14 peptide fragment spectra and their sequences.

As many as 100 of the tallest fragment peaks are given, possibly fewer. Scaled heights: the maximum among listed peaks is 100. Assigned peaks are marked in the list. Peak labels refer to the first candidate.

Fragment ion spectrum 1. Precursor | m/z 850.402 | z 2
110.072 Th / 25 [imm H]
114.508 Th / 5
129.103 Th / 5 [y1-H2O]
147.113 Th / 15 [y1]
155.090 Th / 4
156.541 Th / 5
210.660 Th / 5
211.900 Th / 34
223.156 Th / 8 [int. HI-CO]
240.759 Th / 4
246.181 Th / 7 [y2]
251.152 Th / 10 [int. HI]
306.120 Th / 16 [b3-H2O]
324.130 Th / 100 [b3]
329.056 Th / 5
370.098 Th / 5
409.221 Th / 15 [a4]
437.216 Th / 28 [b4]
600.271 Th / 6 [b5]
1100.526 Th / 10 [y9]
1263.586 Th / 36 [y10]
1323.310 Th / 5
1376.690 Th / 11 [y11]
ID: GEHIYTGYFEQEVK
Confidence in the match: probable, 90%

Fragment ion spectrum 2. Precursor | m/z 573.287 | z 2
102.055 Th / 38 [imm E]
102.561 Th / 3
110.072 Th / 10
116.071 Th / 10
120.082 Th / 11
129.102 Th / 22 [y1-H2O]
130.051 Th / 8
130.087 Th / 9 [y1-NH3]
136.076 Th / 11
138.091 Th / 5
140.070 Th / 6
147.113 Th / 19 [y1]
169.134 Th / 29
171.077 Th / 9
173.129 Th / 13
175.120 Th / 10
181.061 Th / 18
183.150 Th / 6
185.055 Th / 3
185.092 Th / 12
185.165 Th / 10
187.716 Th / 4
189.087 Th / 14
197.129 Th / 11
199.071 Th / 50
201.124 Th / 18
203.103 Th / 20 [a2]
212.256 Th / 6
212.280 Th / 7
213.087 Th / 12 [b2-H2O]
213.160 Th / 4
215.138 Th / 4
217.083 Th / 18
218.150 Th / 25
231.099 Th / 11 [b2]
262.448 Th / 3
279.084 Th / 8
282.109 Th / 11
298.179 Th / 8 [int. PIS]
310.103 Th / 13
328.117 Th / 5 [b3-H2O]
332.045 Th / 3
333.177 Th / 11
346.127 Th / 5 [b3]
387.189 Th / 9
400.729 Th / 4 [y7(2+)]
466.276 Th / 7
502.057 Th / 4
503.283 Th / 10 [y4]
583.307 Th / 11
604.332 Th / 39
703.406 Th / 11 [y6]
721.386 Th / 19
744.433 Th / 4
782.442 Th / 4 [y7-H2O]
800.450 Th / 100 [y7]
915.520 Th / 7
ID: TEDPISLENK
Confidence in the match: confident, 99%

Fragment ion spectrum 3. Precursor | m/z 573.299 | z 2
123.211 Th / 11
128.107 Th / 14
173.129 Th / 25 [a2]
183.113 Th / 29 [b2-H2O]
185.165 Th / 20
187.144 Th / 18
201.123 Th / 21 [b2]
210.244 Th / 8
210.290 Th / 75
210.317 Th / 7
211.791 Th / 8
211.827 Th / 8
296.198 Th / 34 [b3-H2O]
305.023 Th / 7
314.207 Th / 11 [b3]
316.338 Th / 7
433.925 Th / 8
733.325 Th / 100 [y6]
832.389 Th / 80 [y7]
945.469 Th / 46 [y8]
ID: VTIVSNNNER
Confidence in the match: probable, 90%

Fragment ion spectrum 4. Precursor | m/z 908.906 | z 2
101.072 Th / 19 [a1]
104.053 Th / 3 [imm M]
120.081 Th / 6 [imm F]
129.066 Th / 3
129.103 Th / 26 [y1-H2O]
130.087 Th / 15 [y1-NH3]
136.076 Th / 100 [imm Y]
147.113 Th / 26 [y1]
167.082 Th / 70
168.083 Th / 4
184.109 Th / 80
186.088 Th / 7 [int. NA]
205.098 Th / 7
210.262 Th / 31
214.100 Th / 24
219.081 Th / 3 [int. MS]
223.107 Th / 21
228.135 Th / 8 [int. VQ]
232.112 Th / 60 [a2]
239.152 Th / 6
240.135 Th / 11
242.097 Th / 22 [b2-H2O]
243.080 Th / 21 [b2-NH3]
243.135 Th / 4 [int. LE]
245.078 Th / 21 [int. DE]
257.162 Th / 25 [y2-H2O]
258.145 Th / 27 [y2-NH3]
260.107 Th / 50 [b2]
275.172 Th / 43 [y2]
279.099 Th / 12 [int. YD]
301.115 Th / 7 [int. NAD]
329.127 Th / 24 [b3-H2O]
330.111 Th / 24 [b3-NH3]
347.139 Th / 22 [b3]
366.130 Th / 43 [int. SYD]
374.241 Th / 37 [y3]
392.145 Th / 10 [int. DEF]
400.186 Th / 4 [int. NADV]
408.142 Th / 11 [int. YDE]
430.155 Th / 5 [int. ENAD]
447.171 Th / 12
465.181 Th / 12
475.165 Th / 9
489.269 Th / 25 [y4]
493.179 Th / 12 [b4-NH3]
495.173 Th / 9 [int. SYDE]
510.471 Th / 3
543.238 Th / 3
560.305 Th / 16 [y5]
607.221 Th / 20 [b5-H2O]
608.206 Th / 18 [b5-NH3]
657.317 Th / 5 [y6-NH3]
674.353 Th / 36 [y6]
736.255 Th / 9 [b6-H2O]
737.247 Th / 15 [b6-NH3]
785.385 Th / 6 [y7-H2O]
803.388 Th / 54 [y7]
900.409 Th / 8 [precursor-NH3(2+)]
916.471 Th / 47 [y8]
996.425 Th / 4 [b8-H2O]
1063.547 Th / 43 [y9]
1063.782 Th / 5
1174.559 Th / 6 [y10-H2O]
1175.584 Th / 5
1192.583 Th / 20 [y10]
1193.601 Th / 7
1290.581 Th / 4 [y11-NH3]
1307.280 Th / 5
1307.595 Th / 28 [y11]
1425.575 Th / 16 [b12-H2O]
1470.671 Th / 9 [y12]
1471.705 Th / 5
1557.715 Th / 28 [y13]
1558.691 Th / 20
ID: QMSYDEFLENADVQK
Confidence in the match: confident, 99%

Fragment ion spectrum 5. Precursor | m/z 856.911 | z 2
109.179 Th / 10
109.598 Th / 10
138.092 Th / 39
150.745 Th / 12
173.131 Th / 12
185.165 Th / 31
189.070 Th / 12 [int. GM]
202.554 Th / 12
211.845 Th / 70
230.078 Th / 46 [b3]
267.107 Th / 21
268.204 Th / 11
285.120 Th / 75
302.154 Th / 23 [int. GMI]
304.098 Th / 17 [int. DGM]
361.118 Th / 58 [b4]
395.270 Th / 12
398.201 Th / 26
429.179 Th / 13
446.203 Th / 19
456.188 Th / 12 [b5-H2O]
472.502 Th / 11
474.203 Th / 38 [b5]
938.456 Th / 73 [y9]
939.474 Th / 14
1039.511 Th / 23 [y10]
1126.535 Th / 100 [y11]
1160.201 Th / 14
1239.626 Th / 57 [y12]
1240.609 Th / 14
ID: GDGMIISTPTGSTAYNK
Confidence in the match: probable, 90%

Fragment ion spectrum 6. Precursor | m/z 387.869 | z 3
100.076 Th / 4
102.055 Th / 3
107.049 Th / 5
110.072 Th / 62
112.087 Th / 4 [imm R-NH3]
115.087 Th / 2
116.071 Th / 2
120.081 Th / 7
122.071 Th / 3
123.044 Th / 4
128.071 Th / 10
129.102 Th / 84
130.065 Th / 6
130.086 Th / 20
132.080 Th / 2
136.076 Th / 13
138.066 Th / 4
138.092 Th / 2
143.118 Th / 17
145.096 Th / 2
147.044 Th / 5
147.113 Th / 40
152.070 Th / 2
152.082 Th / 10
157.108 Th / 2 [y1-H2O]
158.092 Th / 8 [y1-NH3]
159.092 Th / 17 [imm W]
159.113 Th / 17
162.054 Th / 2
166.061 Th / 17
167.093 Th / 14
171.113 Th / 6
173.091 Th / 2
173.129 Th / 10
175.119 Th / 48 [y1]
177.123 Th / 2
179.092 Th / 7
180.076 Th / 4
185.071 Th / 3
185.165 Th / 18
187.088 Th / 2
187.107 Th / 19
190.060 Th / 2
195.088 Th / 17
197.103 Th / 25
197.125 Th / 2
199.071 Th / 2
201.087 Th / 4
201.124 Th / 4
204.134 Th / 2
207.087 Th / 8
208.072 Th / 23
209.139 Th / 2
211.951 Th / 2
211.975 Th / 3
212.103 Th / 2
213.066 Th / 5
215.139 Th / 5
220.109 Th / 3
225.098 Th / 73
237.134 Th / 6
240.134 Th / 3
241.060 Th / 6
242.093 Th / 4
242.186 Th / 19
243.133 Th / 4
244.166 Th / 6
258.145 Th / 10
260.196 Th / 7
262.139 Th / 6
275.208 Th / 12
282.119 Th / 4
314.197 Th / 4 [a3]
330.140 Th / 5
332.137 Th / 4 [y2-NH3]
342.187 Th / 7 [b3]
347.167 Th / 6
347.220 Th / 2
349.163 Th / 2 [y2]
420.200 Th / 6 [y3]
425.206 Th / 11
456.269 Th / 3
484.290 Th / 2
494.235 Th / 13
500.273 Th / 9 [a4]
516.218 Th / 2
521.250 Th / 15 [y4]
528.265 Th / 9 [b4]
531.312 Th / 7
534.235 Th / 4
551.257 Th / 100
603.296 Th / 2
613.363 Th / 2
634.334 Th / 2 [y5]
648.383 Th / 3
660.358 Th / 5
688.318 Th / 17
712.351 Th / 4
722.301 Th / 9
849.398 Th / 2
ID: RNAWITAC[+71.0371]R
Confidence in the match: probable, 90%

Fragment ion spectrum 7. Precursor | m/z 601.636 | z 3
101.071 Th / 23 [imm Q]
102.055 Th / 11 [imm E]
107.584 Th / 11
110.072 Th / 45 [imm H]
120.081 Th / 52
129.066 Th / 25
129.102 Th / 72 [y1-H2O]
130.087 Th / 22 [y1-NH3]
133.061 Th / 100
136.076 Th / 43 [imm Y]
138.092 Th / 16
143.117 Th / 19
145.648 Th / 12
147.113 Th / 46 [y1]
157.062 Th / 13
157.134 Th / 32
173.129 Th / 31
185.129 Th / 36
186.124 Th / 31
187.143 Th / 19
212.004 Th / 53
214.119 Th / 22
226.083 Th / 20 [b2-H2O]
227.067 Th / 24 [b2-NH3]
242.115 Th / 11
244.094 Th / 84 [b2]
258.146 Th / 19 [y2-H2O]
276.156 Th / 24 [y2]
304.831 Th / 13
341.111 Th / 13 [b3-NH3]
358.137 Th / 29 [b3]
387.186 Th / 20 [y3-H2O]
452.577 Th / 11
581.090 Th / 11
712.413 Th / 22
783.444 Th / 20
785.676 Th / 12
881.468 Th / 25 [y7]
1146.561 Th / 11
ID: DQNVSIQHSYLLEEK
Confidence in the match: probable, 90%

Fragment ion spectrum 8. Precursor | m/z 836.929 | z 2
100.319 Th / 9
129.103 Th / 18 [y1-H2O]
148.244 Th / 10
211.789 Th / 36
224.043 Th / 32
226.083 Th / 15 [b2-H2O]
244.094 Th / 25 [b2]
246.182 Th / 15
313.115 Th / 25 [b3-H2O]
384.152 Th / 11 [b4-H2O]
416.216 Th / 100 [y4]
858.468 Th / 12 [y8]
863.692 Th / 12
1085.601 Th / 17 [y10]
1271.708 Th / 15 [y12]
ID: ENSASVNLSNLKPGDK
Confidence in the match: probable, 90%

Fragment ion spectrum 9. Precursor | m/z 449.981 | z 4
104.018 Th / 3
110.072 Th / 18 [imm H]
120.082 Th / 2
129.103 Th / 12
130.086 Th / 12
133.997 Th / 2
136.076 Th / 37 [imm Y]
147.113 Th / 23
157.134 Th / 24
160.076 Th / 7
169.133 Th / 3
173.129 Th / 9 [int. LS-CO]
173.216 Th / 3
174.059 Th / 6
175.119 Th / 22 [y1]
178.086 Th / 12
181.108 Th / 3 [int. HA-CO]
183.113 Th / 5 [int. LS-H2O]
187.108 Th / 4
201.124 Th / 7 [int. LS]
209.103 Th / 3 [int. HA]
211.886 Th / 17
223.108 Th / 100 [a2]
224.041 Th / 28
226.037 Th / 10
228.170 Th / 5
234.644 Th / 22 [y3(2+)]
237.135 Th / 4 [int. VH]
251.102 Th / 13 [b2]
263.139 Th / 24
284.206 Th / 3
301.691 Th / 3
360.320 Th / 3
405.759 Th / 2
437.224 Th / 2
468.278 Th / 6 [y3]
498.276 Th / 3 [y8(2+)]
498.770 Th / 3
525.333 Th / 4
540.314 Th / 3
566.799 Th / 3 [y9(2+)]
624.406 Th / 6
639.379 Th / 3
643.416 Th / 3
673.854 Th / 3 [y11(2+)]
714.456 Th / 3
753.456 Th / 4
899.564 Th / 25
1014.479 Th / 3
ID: SYLSDVHAEVIDHRR
Confidence in the match: probable, 90%

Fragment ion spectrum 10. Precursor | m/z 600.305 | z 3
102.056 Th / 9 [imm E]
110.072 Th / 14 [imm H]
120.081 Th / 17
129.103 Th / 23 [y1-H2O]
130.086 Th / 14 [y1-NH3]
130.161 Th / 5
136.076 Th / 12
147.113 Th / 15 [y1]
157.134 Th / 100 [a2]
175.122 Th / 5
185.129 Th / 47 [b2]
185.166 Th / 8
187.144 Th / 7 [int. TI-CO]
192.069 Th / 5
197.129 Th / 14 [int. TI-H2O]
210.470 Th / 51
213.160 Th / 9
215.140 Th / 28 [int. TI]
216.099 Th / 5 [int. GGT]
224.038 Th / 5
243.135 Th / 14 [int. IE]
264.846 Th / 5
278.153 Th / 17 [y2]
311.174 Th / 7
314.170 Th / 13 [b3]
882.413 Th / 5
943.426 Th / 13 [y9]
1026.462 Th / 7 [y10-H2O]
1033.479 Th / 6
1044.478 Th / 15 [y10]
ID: AIELGGTITGEHGVGEMK
Confidence in the match: probable, 90%

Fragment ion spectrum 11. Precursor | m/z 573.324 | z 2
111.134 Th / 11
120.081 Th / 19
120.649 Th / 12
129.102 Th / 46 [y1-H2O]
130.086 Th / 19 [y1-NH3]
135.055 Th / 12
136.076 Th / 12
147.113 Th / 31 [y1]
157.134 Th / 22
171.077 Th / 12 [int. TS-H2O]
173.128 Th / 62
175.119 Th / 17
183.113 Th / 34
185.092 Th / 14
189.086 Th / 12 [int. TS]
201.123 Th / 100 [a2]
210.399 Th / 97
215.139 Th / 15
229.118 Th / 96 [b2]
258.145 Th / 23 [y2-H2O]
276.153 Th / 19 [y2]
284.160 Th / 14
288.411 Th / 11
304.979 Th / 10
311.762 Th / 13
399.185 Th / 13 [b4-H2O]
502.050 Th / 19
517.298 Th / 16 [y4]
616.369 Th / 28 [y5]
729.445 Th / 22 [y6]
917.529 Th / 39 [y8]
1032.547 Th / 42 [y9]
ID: IDTSLVQIEK
Confidence in the match: confident, 99%

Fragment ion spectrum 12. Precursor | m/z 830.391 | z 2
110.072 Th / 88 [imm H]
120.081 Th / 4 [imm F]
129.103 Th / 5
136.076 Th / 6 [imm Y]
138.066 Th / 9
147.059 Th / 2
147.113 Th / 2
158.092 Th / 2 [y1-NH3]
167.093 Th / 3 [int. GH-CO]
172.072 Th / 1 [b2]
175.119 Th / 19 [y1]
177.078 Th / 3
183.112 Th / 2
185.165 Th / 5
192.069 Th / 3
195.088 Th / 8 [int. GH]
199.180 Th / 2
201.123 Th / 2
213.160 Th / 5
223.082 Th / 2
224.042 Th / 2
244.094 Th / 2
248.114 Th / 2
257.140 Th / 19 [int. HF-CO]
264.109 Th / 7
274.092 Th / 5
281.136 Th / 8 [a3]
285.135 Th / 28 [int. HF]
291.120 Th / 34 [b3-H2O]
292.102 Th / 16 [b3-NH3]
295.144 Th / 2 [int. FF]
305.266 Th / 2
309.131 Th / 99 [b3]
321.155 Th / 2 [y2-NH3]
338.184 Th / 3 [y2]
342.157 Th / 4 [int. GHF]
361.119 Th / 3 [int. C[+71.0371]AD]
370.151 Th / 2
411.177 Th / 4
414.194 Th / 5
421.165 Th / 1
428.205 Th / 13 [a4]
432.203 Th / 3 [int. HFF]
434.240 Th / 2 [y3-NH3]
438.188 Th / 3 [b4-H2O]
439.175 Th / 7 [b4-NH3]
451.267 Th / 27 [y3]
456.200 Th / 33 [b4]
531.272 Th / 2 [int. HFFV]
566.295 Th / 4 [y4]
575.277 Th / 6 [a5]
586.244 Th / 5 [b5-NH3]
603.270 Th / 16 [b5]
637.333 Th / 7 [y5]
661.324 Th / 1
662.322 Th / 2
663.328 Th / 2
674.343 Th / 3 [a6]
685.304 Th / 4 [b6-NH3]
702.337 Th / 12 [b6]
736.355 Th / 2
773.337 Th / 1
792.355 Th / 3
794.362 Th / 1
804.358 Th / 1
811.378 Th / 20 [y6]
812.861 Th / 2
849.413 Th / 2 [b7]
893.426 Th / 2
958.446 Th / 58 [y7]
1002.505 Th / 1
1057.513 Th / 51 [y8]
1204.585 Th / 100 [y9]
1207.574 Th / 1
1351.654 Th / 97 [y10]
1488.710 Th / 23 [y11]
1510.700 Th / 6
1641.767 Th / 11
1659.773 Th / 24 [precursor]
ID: NGHFFVFC[+71.0371]ADLYR
Confidence in the match: probable, 90%

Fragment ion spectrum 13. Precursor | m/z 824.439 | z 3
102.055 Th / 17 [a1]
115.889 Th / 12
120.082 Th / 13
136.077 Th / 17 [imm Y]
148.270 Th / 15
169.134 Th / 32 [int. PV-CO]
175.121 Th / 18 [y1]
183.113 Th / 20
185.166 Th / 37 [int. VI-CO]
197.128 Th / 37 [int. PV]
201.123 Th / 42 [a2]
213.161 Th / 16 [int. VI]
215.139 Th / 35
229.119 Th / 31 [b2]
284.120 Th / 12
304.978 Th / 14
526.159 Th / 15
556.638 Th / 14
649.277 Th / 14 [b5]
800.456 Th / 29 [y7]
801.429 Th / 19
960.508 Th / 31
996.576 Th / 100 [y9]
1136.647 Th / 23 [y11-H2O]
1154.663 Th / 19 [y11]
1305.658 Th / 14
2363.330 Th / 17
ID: EVEQYIDVVEIGTPVVINEGLR
Confidence in the match: probable, 90%

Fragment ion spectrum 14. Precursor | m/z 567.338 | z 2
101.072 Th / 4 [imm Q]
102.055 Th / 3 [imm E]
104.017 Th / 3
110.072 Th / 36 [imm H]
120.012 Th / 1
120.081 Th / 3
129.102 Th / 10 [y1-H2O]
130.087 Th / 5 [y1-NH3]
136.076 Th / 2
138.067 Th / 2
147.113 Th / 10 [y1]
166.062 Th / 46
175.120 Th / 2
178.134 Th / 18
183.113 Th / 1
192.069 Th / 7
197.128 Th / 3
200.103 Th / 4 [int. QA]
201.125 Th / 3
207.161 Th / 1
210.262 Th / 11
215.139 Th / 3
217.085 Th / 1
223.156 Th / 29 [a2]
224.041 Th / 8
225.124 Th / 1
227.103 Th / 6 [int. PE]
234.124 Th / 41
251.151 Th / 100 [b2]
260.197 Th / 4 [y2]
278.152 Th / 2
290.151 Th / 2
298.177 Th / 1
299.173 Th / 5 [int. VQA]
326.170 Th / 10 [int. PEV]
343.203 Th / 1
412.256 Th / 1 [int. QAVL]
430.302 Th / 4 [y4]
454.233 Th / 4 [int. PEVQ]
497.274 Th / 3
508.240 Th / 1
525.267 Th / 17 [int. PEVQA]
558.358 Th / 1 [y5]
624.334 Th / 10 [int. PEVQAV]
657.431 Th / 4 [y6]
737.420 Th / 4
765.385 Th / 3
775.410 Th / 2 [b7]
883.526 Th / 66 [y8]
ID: LHPEVQAVLK
Confidence in the match: confident, 99%

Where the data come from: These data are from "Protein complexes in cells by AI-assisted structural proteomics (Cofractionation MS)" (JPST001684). Material from Bacillus subtilis subsp. subtilis str. 168 was analysed. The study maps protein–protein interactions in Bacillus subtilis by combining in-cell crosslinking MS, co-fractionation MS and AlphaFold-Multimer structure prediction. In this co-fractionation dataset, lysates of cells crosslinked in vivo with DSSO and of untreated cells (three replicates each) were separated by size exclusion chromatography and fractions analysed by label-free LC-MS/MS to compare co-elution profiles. The enzyme used for digestion was trypsin. The mass spectrometer used for acquisition was Q Exactive.